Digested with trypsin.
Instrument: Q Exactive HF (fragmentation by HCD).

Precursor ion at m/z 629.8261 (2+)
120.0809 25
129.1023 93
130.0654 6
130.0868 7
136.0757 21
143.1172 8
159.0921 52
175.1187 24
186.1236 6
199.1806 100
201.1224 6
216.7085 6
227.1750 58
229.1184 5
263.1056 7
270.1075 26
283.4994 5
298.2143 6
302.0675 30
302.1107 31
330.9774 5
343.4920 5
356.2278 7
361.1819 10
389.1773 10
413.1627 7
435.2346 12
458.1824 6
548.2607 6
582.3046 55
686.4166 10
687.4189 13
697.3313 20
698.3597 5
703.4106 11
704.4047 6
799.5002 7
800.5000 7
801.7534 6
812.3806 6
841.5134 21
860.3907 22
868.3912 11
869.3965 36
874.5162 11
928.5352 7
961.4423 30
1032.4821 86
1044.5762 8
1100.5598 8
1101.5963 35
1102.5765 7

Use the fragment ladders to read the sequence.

At charge 2+, a precursor m/z of 629.8261 gives a neutral mass of 1257.638 Da.

y ladder from the C-terminus, baseline water + proton = 19.018:
y1 175.1187: +156.1009 = R
y3 435.2346: +260.1159 = perhaps L/I + M(+15.99), or P + Y (order unknown)
y4 582.3046: +147.0700 = F
y5 697.3313: +115.0267 = D
y6 860.3907: +163.0594 = Y
y7 961.4423: +101.0516 = T
y8 1032.4821: +71.0398 = A
The whole peptide (MH+) lies 226.16 above the last y ion, matching possibly L/I + L/I

The b series goes from the N-terminus, and its starting value is a proton (1.007):
b2 227.1750: +226.1677 = possibly L/I + L/I
b3 298.2143: +71.0393 = A

The steps fix {226.1677}ATYDF{260.1159}R, where a mass stands for residues that they leave open.

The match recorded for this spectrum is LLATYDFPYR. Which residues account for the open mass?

The gap of 226.1677 is LL, calculated 226.168.
The gap of 260.1159 is PY, calculated 260.116.
Whole peptide: calculated 1257.639 Da, measured 1257.638.

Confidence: very high
Peak labels:
mz,ion
175.1187,y(1)
435.2346,y(3)
582.3046,y(4)
697.3313,y(5)
860.3907,y(6)
961.4423,y(7)
1032.4821,y(8)
227.1750,b(2)
298.2143,b(3)
199.1806,a(2)
120.0809,Imm-F
136.0757,Imm-Y